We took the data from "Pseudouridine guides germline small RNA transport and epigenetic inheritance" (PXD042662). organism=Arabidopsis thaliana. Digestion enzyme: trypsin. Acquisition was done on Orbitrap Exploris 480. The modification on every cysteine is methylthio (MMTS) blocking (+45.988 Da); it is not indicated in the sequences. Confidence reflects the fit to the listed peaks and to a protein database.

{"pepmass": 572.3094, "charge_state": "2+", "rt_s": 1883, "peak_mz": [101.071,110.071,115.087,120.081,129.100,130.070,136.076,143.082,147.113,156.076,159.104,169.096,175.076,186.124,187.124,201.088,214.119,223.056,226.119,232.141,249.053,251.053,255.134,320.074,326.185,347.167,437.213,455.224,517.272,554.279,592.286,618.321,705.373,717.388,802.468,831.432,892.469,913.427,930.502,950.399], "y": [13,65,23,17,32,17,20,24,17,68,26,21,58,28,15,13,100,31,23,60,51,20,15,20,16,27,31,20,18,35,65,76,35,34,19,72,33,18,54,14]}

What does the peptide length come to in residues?
The peptide is 11 residues long.

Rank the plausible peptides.
VNVNVTGLN[Deamidated]GR
Certainty: secure, 99%

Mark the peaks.
  186.124 a2
  214.119 b2
  232.141 y2
  347.167 y3
  517.272 y5
  618.321 y6
  717.388 y7
  831.432 y8
  930.502 y9

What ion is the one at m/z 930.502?
The signal at m/z 930.502 is annotated y9: the last 9 residues (VNVTGLNGR), charge 1+.

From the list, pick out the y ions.
y2, y3, y5, y6, y7, y8 and y9.